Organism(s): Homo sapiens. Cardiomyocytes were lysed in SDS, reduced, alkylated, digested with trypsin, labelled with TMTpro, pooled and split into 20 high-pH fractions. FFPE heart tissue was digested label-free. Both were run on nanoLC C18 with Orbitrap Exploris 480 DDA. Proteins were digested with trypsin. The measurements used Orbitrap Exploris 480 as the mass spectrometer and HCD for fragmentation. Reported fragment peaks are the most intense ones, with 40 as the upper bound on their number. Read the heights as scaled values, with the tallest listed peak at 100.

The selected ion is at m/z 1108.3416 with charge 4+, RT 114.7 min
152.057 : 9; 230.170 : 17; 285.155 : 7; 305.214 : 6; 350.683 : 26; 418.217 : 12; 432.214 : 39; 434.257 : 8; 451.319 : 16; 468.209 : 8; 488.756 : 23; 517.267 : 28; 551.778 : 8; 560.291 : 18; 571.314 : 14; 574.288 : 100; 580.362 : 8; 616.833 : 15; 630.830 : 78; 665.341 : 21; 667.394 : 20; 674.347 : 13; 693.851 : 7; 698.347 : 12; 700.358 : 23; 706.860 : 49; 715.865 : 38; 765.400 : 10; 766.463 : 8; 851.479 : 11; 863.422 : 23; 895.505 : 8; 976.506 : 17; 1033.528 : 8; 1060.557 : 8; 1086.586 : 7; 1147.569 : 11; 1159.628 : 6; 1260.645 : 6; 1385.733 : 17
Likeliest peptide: (tmtpro)-EHEYLGNLSTVLPTEGTLQENVSEASK(tmtpro)EVSEK(tmtpro)
Estimated confidence: 99%
Mods: a TMTpro tag on the N-terminus, a TMTpro tag on K27 and a TMTpro tag on K32 | Chemical formula: C174[13C]21H316N42[15N]6O67 | Matched intensity: 78% | Backbone bonds with an ion: 17 of 31 | Protein match: Reticulon-4 (RTN4, Q9NQC3) | Residues: 248-279 | Protein's organism: Homo sapiens | Order taken from the database: T10-L12, P13-L18, Q19-V22, S23-K27
Assigned peaks:
152.057 : 9 = none; 230.170 : 17 = none; 285.155 : 7 = int(LGN); 305.214 : 6 = cleaved tag; 350.683 : 26 = b3(2+); 418.217 : 12 = none; 432.214 : 39 = b4(2+); 434.257 : 8 = b1; 451.319 : 16 = y1; 468.209 : 8 = none; 488.756 : 23 = b5(2+); 517.267 : 28 = b6(2+); 551.778 : 8 = none; 560.291 : 18 = none; 571.314 : 14 = b2; 574.288 : 100 = b7(2+); 580.362 : 8 = y2; 616.833 : 15 = none; 630.830 : 78 = b8(2+); 665.341 : 21 = b9-H2O(2+); 667.394 : 20 = y3; 674.347 : 13 = b9(2+); 693.851 : 7 = none; 698.347 : 12 = none; 700.358 : 23 = b3; 706.860 : 49 = none; 715.865 : 38 = b10-H2O(2+); 765.400 : 10 = b11-H2O(2+); 766.463 : 8 = y4; 851.479 : 11 = y10(2+); 863.422 : 23 = b4; 895.505 : 8 = y5; 976.506 : 17 = b5; 1033.528 : 8 = b6; 1060.557 : 8 = none; 1086.586 : 7 = y14(2+); 1147.569 : 11 = b7; 1159.628 : 6 = none; 1260.645 : 6 = b8; 1385.733 : 17 = y20(2+)